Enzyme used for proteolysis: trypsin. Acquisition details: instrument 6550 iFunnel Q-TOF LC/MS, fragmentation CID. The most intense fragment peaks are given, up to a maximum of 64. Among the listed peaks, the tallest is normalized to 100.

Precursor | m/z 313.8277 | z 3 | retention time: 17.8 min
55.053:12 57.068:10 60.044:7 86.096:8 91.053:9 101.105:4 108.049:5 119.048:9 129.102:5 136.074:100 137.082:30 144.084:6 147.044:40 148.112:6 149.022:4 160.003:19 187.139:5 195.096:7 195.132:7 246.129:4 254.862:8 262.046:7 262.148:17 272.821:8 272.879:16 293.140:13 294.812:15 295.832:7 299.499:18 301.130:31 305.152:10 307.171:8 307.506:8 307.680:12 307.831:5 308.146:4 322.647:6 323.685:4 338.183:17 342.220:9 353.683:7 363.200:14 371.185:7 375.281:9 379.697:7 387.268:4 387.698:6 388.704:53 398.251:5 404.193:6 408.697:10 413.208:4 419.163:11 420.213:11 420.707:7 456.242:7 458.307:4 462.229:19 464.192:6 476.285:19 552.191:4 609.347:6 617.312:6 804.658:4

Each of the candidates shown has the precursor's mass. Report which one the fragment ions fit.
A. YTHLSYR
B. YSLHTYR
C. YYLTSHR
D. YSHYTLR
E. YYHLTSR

E, peptide YYHLTSR. In terms of matched b and y ions, the counts are 2 for A, 2 for B, 2 for C, 2 for D and 6 for E.

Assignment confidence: 98%
Annotated peaks: 60.044 S immonium, 86.096 L/I immonium, 136.074 Y immonium, 262.148 y2, 307.171 y5^2, 308.146 p-17^3, 363.200 y3, 379.697 y6-18^2, 388.704 y6^2, 464.192 b3, 476.285 y4